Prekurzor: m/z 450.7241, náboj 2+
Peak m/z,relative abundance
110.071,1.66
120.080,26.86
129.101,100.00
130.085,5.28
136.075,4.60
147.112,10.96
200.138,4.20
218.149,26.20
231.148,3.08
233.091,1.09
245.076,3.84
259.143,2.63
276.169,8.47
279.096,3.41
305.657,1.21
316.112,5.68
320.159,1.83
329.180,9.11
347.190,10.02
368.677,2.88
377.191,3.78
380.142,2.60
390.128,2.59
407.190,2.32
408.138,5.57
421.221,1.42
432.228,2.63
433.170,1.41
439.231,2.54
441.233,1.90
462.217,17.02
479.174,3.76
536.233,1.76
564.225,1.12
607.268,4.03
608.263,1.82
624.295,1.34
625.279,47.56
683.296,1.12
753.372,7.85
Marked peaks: immonium F 120.08; y1-H2O 129.10; y1-NH3 130.09; immonium Y 136.08; y1 147.11; y2-H2O 200.14; y2 218.15; internal-N(deam)E 245.08; b2-NH3 259.14; b2 276.17; internal-YN(deam) 279.10; internal-N(deam)EA 316.11; y3-H2O 329.18; y3 347.19; y6-NH3++ 368.68; y6++ 377.19; internal-YN(deam)E-H2O 390.13; internal-KYN(deam) 407.19; internal-YN(deam)E 408.14; b3-H2O 421.22; b3 439.23; y4 462.22; internal-YN(deam)EA 479.17; internal-KYN(deam)E 536.23; y5-H2O 607.27; y5 625.28; b5 683.30; y6 753.37
Putative peptide: FKYN(deam)EAK
Estimated confidence: very strong
Modified residues: deamidation on N4 | Elemental formula: C42H61N9O13 | Calculated monoisotopic mass: 899.4389 Da | Mass error: -5.8 ppm | Share of listed intensity explained: 94% | Backbone bonds with an ion: 6 of 6 | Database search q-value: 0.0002 | Protein match: Aminopeptidase N-like protein peptidase family M1 (Fjoh_3437, A5FEB2) | Position in protein: 731-737

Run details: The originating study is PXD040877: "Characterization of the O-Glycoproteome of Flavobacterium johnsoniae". Material from Flavobacterium johnsoniae UW101 was analysed. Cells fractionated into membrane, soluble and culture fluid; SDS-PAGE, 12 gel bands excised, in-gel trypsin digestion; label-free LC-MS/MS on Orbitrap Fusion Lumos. The sample was digested using trypsin. The mass spectrometer was Orbitrap Fusion Lumos.